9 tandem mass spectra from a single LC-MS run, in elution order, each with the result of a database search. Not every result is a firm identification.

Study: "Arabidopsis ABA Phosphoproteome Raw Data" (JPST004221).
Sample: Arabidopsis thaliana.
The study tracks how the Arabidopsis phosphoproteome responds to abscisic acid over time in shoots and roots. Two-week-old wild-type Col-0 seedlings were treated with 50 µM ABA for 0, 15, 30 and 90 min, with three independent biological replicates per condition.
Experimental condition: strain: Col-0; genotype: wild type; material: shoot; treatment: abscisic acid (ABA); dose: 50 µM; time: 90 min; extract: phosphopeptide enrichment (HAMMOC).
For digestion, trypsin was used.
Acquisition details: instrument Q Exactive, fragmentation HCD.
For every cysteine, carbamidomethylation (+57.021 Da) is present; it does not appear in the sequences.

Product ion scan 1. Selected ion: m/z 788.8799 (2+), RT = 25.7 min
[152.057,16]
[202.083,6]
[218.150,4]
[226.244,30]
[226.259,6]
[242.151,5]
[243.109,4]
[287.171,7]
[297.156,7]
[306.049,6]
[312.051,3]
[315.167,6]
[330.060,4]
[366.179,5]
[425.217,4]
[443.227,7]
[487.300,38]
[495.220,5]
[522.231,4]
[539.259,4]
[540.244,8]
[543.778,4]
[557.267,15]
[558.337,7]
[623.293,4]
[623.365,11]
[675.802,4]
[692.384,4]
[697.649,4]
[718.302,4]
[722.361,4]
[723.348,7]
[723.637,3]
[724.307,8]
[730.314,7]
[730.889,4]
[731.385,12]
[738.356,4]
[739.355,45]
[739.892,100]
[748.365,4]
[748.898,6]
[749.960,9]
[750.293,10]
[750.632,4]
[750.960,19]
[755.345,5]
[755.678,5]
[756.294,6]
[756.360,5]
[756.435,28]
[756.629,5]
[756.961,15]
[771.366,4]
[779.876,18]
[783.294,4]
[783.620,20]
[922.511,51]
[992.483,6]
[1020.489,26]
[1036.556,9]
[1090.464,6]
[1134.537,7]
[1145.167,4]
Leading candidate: GGSLQNPS[+79.9663]PTAPSRK
Posterior probability: 0.99
Also possible: none close
Monoisotopic mass: 1575.7406 Da
Identified fragments: 739.892 [precursor-H3PO4++], 922.511 [y9-H3PO4+], 487.300 [y4+], 756.435 [y7+], 1020.489 [y9+], 779.876 [precursor-H2O++], 557.267 [b6+], 1036.556 [y10-H3PO4+], 540.244 [b6-NH3+], 297.156 [b4-H2O+], 287.171 [a4+], 558.337 [y5+], 443.227 [b5+], 1134.537 [y10+], 723.348 [b8-H3PO4+], 1090.464 [b11+], 315.167 [b4+], 202.083 [b3+], 992.483 [b11-H3PO4+], 242.151 [internal LQ], 243.109 [internal QN], 623.293 [y11-NH3++], 539.259 [b6-H2O+], 425.217 [b5-H2O+]

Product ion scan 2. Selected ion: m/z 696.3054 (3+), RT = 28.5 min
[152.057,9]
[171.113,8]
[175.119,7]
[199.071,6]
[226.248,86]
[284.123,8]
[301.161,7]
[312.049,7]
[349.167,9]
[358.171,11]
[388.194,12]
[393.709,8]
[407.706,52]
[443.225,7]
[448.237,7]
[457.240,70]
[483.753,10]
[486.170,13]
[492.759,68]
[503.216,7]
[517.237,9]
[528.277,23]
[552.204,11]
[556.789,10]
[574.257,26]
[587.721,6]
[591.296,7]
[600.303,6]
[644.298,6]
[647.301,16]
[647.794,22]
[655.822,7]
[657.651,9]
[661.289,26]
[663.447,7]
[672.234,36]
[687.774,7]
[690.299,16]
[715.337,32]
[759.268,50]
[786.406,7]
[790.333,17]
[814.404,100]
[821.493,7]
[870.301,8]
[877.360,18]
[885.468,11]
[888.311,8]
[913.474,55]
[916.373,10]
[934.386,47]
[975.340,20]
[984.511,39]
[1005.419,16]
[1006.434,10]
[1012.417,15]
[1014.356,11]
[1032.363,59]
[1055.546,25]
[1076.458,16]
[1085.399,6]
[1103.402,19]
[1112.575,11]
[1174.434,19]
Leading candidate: ERQETAVVAAGSESGESGS[+79.9663]R
Posterior probability: 0.85
Also possible: ERQETAVVAAGSESGES[+79.9663]GSR, 0.15
Positional isomers that this scan does not fully resolve.
Monoisotopic mass: 2085.8964 Da
Identified fragments (top candidate): 814.404 [b7+], 457.240 [b8++], 492.759 [b9++], 1032.363 [y10+], 913.474 [b8+], 407.706 [b7++], 759.268 [y7+], 934.386 [y10-H3PO4+], 984.511 [b9+], 672.234 [y6+], 715.337 [b6+], 574.257 [y6-H3PO4+], 661.289 [y7-H3PO4+], 1055.546 [b10+], 528.277 [b10++], 975.340 [y9+], 1103.402 [y11+], 1174.434 [y12+], 877.360 [y9-H3PO4+], 790.333 [y8-H3PO4+], 1005.419 [y11-H3PO4+], 690.299 [precursor-H2O+++], 1076.458 [y12-H3PO4+], 486.170 [y4+], 388.194 [y4-H3PO4+], 1112.575 [b11+], 358.171 [b6++], 1014.356 [y10-H2O+], 552.204 [y11++], 483.753 [b9-H2O++], 556.789 [b11++], 517.237 [y5-H3PO4+], 349.167 [b6-H2O++], 888.311 [y8+], 171.113 [internal AV], 870.301 [y8-H2O+], 448.237 [b8-H2O++], 591.296 [b12-H2O++], 786.406 [a7+], 175.119 [y1+], 301.161 [y3-H3PO4+], 655.822 [b13-H2O++], 503.216 [y11-H3PO4++], 600.303 [b12++], 587.721 [y12++], 1085.399 [y11-H2O+], 644.298 [b5+]

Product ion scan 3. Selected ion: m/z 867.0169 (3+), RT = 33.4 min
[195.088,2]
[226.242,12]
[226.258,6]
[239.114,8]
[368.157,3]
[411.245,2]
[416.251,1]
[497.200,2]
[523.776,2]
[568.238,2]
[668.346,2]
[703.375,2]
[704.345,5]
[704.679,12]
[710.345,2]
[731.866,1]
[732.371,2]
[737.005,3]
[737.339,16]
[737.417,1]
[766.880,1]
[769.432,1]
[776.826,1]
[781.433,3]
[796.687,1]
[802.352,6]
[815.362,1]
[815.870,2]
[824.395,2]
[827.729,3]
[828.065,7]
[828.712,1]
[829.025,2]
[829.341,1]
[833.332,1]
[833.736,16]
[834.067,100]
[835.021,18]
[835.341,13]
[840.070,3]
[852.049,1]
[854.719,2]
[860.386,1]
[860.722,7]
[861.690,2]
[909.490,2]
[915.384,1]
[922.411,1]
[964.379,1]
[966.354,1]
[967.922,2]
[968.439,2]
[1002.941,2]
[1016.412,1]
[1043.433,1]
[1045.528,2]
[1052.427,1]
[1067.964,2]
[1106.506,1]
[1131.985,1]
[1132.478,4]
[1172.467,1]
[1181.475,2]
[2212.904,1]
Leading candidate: THEEASQDS[+79.9663]DEDEHQLAADVHR
Posterior probability: 0.80
Also possible: THEEAS[+79.9663]QDSDEDEHQLAADVHR, 0.10
Positional isomers that this scan does not fully resolve.
Identified fragments (top candidate): 239.114 [b2+], 802.352 [y14-H3PO4++], 781.433 [y7+], 368.157 [b3+], 668.346 [y6+], 710.345 [y12++], 411.245 [y3+], 909.490 [y8+], 568.238 [b5+], 497.200 [b4+], 523.776 [y9++], 1002.941 [y18-H3PO4++], 1131.985 [y20-H3PO4++], 1172.467 [y20-NH3++], 833.332 [y21+++], 1016.412 [y17++], 964.379 [y16-NH3++], 966.354 [b16++]

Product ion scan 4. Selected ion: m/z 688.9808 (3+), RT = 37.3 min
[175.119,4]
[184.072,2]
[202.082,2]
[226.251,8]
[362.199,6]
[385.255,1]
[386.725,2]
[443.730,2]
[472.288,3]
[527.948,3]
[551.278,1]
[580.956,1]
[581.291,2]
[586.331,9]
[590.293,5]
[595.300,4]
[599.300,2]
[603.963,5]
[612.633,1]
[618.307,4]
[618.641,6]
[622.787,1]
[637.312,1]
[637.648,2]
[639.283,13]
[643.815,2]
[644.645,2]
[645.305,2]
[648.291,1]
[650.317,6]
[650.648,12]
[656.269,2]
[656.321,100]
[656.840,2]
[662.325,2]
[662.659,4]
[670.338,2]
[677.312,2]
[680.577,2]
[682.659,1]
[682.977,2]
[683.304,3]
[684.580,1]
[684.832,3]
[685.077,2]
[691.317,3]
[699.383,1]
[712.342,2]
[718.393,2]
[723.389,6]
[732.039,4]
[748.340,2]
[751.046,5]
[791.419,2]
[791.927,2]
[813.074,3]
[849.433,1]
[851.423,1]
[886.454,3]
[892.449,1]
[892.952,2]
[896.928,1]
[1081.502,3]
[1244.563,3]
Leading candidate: GGS[+79.9663]SDNRPISQYHNSPLR
Posterior probability: 0.65
Also possible: GGSS[+79.9663]DNRPISQYHNSPLR, 0.30
Positional isomers that this scan does not fully resolve.
Identified fragments (top candidate): 656.321 [precursor-H3PO4+++], 586.331 [y5+], 723.389 [y6+], 362.199 [y6++], 175.119 [y1+], 595.300 [y15+++], 472.288 [y4+], 683.304 [precursor-NH3+++], 1244.563 [b12-H3PO4+], 886.454 [y7+], 691.317 [b13-H3PO4++], 1081.502 [b11-H3PO4+], 202.082 [internal NS], 791.927 [y13++ M+1], 443.730 [y7++], 682.977 [precursor-H2O+++], 656.269 [b7-H3PO4+], 892.952 [y15++ M+1], 599.300 [y10-NH3++], 184.072 [b3-H3PO4+], 791.419 [y13++], 748.340 [b14-H3PO4++], 896.928 [b17-H3PO4++], 551.278 [y9++], 892.449 [y15++], 385.255 [y3+], 622.787 [b12-H3PO4++]

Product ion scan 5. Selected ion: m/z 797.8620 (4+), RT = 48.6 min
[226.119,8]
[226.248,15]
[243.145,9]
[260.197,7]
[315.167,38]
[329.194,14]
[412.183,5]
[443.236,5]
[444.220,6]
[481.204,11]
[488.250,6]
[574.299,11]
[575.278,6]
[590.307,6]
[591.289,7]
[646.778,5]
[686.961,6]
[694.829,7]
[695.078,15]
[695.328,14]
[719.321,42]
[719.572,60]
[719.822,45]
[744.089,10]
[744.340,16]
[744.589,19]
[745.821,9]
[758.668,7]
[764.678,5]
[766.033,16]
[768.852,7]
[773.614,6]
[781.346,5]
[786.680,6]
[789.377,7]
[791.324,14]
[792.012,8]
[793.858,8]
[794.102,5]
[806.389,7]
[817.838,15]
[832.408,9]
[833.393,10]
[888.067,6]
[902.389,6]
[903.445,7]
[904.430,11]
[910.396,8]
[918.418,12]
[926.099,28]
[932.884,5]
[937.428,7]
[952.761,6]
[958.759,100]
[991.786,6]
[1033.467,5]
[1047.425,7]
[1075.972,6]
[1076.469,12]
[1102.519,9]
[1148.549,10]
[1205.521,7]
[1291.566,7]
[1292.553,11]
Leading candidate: TNVPDAQS[+79.9663]PGEM[+15.9949]NLHTVETHKAEDSSGLK
Posterior probability: 0.85
Also possible: none close
Monoisotopic mass: 3187.4129 Da
Identified fragments: 958.759 [y26+++], 719.572 [y26++++ M+1], 719.822 [y26++++ M+2], 719.321 [y26++++], 315.167 [b3+], 744.589 [y27++++ M+2], 766.033 [y21+++], 744.340 [y27++++ M+1], 1148.549 [y21++], 744.089 [y27++++], 806.389 [y8+], 260.197 [y2+], 888.067 [y24+++], 991.786 [y27+++], 412.183 [internal PDAQ]

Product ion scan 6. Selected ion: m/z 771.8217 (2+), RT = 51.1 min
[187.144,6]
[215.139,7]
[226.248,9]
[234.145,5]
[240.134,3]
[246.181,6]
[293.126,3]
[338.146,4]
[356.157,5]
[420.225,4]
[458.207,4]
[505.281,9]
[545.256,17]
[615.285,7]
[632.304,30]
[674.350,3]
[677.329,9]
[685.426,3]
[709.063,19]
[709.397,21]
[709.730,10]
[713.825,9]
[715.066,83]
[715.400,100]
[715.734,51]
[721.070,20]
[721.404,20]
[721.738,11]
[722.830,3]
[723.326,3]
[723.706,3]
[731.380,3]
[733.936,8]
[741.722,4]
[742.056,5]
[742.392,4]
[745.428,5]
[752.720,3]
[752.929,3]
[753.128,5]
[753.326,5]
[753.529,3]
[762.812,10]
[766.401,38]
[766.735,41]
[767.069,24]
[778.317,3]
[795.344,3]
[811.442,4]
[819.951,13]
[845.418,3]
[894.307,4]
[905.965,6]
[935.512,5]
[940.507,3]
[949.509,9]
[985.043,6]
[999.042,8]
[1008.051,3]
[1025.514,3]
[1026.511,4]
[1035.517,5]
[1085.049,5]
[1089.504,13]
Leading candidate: QSS[+79.9663]APM[+15.9949]NVPDWSK
Posterior probability: 0.75
Also possible: QS[+79.9663]SAPM[+15.9949]NVPDWSK, 0.15
Positional isomers that this scan does not fully resolve.
Identified fragments (top candidate): 632.304 [y5+], 545.256 [y9++], 1089.504 [y9+], 762.812 [precursor-H2O++], 356.157 [b4-H3PO4+], 234.145 [y2+], 420.225 [y3+], 894.307 [b8-NH3+], 723.326 [precursor-H3PO4++ M+1], 722.830 [precursor-H3PO4++], 845.418 [y7+]

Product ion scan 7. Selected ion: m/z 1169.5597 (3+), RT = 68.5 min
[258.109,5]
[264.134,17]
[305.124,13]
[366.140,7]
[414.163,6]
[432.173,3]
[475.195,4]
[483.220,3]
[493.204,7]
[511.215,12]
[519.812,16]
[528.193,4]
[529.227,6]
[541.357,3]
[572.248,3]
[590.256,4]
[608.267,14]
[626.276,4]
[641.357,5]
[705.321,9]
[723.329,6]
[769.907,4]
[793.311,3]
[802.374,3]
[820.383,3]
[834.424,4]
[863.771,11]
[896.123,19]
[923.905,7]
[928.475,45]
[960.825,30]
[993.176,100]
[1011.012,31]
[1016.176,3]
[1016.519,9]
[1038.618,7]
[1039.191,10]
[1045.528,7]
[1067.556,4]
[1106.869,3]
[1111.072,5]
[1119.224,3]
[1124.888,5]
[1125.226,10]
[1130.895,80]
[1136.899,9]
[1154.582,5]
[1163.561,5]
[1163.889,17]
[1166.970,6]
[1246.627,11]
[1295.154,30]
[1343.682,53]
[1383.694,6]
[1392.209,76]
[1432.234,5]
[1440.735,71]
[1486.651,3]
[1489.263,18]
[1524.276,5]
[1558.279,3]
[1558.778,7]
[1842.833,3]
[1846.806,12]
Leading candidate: STSSS[+79.9663]PPPPPPSSSLPQQEQEQDQQQLPLRR
Posterior probability: 0.45
Also possible: S[+79.9663]TSSSPPPPPPSSSLPQQEQEQDQQQLPLRR, 0.30; STSS[+79.9663]SPPPPPPSSSLPQQEQEQDQQQLPLRR, 0.10; STS[+79.9663]SSPPPPPPSSSLPQQEQEQDQQQLPLRR, 0.10
Positional isomers that this scan does not fully resolve.
Identified fragments (top candidate): 1392.209 [y24++], 1440.735 [y25++], 1343.682 [y23++], 1011.012 [y16++], 1295.154 [y22++], 1489.263 [y26++], 1163.889 [precursor-NH3+++], 519.812 [y8++], 1246.627 [y21++], 1136.899 [precursor-H3PO4+++], 1038.618 [y8+], 1383.694 [y24-NH3++], 529.227 [b6-H3PO4+], 723.329 [b8-H3PO4+], 258.109 [b3-H2O+], 641.357 [y10++], 1154.582 [y19++], 1432.234 [y25-NH3++], 1111.072 [y18++], 1163.561 [precursor-H2O+++], 626.276 [b7-H3PO4+], 769.907 [y12++], 1067.556 [y17++], 834.424 [y13++], 1106.869 [y29+++], 1486.651 [b15+], 541.357 [y4+], 820.383 [b9-H3PO4+], 432.173 [b5-H3PO4+], 483.220 [internal PQQE]

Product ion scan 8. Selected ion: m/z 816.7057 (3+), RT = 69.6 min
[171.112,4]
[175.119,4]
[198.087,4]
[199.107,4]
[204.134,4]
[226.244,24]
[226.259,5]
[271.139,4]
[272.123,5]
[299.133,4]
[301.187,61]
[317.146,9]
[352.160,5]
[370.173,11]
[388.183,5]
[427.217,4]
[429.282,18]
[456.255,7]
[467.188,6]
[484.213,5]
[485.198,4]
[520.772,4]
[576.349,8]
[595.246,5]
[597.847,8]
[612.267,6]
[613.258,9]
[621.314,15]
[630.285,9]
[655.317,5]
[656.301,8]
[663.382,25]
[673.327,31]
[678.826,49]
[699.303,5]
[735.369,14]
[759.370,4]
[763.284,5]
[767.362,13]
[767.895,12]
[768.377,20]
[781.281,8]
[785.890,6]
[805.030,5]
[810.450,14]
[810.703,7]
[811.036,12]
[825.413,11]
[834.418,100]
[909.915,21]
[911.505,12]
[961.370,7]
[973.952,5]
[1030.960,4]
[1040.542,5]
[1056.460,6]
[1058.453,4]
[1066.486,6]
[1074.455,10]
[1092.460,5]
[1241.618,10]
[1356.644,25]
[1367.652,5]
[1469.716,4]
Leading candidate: QMDVKNAFLHGDLTETVY[+79.9663]MR
Posterior probability: 0.55
Also possible: QMDVKNAFLHGDLTET[+79.9663]VYMR, 0.20
Positional isomers that this scan does not fully resolve.
Identified fragments (top candidate): 678.826 [b12++], 1356.644 [b12+], 621.314 [b11++], 735.369 [b13++], 811.036 [precursor-NH3+++], 1241.618 [b11+], 810.703 [precursor-H2O+++], 785.890 [b14++], 595.246 [y9-H2O++], 175.119 [y1+], 1469.716 [b13+]

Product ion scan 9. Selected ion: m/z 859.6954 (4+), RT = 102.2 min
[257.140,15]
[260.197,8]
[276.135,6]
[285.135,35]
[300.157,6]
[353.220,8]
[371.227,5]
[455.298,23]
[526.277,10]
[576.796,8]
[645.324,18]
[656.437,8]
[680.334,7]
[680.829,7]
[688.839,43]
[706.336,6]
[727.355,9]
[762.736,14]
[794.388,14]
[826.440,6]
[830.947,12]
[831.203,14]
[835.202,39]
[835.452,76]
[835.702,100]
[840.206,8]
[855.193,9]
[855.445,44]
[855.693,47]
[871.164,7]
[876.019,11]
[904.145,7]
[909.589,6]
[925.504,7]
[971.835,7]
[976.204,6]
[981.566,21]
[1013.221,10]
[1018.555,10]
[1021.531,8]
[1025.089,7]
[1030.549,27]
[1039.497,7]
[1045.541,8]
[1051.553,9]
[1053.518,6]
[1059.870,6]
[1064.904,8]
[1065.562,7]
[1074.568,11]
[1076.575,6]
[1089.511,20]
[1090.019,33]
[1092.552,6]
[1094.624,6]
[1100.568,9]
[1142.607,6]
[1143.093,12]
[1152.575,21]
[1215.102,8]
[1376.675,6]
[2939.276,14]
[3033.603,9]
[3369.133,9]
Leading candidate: HFQLNSPTNIHSPNPFSQSLIS[+79.9663]PRPLSVIK
Posterior probability: 0.85
Also possible: none close
Monoisotopic mass: 3434.7500 Da
Identified fragments: 835.702 [precursor-H3PO4++++ M+2], 835.452 [precursor-H3PO4++++ M+1], 855.693 [precursor-NH3++++ M+1], 855.445 [precursor-NH3++++], 688.839 [b12++], 835.202 [precursor-H3PO4++++], 285.135 [b2+], 1030.549 [y18++], 455.298 [y8++], 981.566 [y18-H3PO4++], 1152.575 [b10+], 645.324 [b11++], 257.140 [a2+], 794.388 [b14++], 876.019 [y16-H3PO4++], 526.277 [b4+], 727.355 [b6+], 855.193 [precursor-H2O++++], 260.197 [y2+], 576.796 [b10++], 1215.102 [b22-H3PO4++], 656.437 [y6+], 1025.089 [y19-H3PO4++], 1039.497 [b9+], 680.334 [b12-NH3++], 1065.562 [y19-NH3++], 276.135 [internal FQ], 1376.675 [b12+], 1142.607 [y20++], 1076.575 [y9+], 909.589 [y8+]